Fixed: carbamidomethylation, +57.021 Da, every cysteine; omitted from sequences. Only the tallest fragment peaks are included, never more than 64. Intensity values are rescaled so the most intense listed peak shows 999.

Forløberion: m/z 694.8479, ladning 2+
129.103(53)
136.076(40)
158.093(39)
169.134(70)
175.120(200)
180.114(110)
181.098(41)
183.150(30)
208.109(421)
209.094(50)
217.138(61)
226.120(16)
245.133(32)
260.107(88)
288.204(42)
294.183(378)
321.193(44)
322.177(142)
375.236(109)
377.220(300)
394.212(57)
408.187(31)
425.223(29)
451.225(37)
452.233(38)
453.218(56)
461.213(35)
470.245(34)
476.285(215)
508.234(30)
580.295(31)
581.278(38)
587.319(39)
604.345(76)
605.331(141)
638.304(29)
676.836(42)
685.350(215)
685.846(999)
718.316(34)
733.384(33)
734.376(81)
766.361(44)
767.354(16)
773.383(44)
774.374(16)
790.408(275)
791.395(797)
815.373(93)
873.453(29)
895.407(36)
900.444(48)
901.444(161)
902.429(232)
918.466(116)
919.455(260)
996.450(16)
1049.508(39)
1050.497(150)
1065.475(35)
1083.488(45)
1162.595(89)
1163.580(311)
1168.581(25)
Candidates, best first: {"QPLMQGEQ[Deamidated]TSIR": "99%"}
Formula: C57H97N17O21S | Precursor mass error: +3.4 ppm | Bonds covered: 10 of 11 | Source protein: Kelch-like protein 34 (KLHL34, Q8N239)
Fragment matches:
- 175.120: y1+ +R
- 288.204: y2+ +I
- 375.236: y3+ +S
- 476.285: y4+ +T
- 605.331: y5+ +Q[Deamidated]
- 734.376: y6+ +E
- 791.395: y7+ +G
- 919.455: y8+ +Q
- 1050.497: y9+ +M
- 1163.580: y10+ +L
- 226.120: b2+ +QP
- 470.245: b4+ +LM
- 158.093: y1-NH3+
- 587.319: y5-H2O+
- 773.383: y7-H2O+
- 774.374: y7-NH3+
- 901.444: y8-H2O+
- 902.429: y8-NH3+
- 451.225: y8-H2O++
- 208.109: b2-H2O+
- 209.094: b2-NH3+
- 321.193: b3-H2O+
- 322.177: b3-NH3+
- 452.233: b4-H2O+
- 453.218: b4-NH3+
- 580.295: b5-H2O+
- 581.278: b5-NH3+
- 638.304: b6-NH3+
- 766.361: b7-H2O+
- 895.407: b8-H2O+
- 996.450: b9-H2O+
- 1083.488: b10-H2O+
- 685.846: precursor-H2O++
- 217.138: int LM-CO
- 245.133: int LM
- 260.107: int MQ

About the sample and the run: The sample was sourced from Homo sapiens. Digestion of the proteins employed trypsin. MS2 fragmentation method: HCD.